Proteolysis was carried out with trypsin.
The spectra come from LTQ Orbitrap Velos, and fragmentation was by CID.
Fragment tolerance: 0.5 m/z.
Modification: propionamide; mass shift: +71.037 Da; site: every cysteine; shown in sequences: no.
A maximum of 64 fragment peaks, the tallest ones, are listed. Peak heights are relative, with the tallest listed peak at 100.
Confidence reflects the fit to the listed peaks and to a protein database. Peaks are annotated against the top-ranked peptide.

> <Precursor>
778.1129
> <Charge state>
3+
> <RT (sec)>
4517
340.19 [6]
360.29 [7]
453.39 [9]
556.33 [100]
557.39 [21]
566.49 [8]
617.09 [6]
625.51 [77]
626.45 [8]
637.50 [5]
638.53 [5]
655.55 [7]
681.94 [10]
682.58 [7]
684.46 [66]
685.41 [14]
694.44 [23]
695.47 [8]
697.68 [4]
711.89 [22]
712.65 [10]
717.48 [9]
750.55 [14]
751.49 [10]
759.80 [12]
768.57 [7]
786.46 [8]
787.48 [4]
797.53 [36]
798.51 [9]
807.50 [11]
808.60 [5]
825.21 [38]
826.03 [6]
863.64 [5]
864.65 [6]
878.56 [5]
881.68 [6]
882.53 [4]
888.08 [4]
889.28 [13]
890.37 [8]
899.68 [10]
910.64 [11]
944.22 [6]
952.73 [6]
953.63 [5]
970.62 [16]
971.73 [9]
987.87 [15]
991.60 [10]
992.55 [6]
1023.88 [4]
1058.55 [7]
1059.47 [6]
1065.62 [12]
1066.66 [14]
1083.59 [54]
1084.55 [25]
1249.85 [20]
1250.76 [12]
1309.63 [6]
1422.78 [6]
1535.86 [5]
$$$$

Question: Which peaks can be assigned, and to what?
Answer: 360.29 (y(3)) | 556.33 (y(5)) | 557.39 (y(5) 13C) | 625.51 (y(11) 2+) | 655.55 (b(13) 2+) | 681.94 (y(12) 2+) | 684.46 (y(6)) | 685.41 (y(6) 13C) | 711.89 (b(14) 2+) | 717.48 (y(13) 2+) | 759.80 (b(15)-H2O 2+) | 786.46 (b(8)) | 787.48 (b(8) 13C) | 797.53 (y(7)) | 798.51 (y(7) 13C) | 825.21 (b(16) 2+) | 878.56 (y(16)-H2O 2+) | 889.28 (b(17) 2+) | 899.68 (b(9)) | 910.64 (y(8)) | 944.22 (y(17) 2+) | 970.62 (b(10)) | 971.73 (b(10) 13C) | 987.87 (y(18) 2+) | 1065.62 (b(11)-H2O) | 1066.66 (b(11)-NH3) | 1083.59 (b(11)) | 1084.55 (b(11) 13C) | 1249.85 (y(11)) | 1250.76 (y(11) 13C) | 1309.63 (b(13)) | 1422.78 (b(14)) | 1535.86 (b(15))

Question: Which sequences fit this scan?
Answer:
1) SEAASLNIIAIPEILIQPVGQR - confident, 99%

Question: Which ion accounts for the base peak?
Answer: That's y(5) at m/z 556.33, in other words the last 5 residues (PVGQR), charge 1+.

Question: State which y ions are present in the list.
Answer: y3, y5, y6, y7, y8, y11, y12, y13, y17 and y18.